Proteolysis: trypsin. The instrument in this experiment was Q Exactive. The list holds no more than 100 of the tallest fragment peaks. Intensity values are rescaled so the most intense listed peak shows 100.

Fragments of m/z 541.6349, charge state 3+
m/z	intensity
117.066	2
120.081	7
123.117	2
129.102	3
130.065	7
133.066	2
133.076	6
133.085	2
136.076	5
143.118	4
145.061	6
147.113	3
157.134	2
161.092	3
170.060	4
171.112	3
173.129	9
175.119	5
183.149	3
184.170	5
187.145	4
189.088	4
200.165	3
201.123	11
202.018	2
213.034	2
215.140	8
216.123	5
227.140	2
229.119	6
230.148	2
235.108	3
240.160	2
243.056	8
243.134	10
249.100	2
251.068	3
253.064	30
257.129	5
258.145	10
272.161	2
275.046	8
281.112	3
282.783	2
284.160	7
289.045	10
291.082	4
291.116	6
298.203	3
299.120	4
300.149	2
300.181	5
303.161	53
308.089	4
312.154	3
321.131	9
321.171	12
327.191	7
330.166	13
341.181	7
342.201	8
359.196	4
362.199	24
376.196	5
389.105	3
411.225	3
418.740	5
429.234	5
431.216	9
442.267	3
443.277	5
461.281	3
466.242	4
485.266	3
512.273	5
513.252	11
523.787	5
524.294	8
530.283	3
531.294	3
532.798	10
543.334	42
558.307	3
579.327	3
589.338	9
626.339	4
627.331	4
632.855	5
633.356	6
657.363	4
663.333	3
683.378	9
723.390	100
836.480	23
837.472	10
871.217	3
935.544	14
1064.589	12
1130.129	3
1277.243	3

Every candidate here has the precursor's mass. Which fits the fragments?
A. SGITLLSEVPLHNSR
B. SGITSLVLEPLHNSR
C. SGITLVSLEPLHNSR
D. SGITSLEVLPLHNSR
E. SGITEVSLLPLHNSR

D, sequence SGITSLEVLPLHNSR. The counts of b and y ions that match are 12 for A, 15 for B, 12 for C, 18 for D and 14 for E.

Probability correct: 0.99
Fragment annotation:
a2	117.066
b2	145.061
y1	175.119
a3	230.148
y4++	257.129
b3	258.145
int GIT	272.161
int SLE-H2O	312.154
int SLE	330.166
b4-H2O	341.181
int LEV	342.201
b4	359.196
y6++	362.199
y3	376.196
y7++	418.740
int SLEV	429.234
int TSLE	431.216
y4	513.252
y9-H2O++	523.787
y9++	532.798
y10++	589.338
y5	626.339
y11++	632.855
y11++ 13C	633.356
y12++	683.378
y6	723.390
y7	836.480
y8	935.544
y9	1064.589